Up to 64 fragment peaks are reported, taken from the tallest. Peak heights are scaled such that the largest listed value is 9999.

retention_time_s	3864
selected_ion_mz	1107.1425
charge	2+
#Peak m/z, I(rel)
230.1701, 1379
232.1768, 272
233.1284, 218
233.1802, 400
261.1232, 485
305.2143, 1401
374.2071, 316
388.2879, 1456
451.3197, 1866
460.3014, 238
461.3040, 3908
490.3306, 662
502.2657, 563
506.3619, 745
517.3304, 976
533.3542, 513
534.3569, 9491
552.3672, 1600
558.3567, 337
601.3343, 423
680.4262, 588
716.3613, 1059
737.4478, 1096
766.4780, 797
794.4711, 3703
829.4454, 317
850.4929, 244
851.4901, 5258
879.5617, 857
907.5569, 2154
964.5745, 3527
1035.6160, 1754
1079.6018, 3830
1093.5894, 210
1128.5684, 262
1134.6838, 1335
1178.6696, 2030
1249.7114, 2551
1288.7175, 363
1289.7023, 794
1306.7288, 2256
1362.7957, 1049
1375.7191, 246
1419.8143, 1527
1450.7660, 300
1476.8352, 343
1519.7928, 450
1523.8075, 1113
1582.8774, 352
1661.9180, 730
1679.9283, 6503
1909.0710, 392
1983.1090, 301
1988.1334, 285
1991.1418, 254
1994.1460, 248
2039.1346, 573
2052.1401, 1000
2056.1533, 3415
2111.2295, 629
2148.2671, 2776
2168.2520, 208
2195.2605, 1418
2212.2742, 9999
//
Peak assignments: 451.3197: y1 +K[TMTpro], 552.3672: y2 +T, 680.4262: y3 +Q, 737.4478: y4 +G, 851.4901: y6 +GG, 964.5745: y7 +I, 1079.6018: y8 +D, 1178.6696: y9 +V, 1306.7288: y10 +Q, 1582.8774: y12 +YI, 1679.9283: y13 +P, 534.3569: b2 +TK[TMTpro], 794.4711: b4 +PY, 907.5569: b5 +I, 1035.6160: b6 +Q, 1134.6838: b7 +V, 1249.7114: b8 +D, 1362.7957: b9 +I, 1419.8143: b10 +G, 1476.8352: b11 +G, 1661.9180: b13 +GQ, 1288.7175: y10-H2O, 1289.7023: y10-NH3, 517.3304: b2-NH3, 506.3619: a2, 766.4780: a4, 879.5617: a5, 233.1284: internal PY-CO, 261.1232: internal PY, 374.2071: internal PYI, 502.2657: internal PYIQ, 601.3343: internal PYIQV, 716.3613: internal PYIQVD, 305.2143: cleaved tag
Best match: TK[TMTpro]PYIQVDIGGGQTK[TMTpro]
Posterior probability: 99%
Close rivals: none found
PTMs: a TMTpro tag on K2 and a TMTpro tag on K15
Calculated mass: 2212.2713 Da
Error: -0.4 ppm
Intensity explained: 65%
Bond coverage: 13 of 14
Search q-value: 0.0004
From protein: Endoplasmic reticulum chaperone BiP (Hspa5, P06761)
Position in protein: 124-138
Protein's organism: Rattus norvegicus
Order taken from the database: T1-K2

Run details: The sample originates from Rattus norvegicus. Experimental condition: material: hippocampus; time: young adult (8 weeks old at start); tmt mix: ethanol gavage and water gavage rats; fraction: 6. Protein cleavage by trypsin. The mass spectrometer used for acquisition was Q Exactive HF.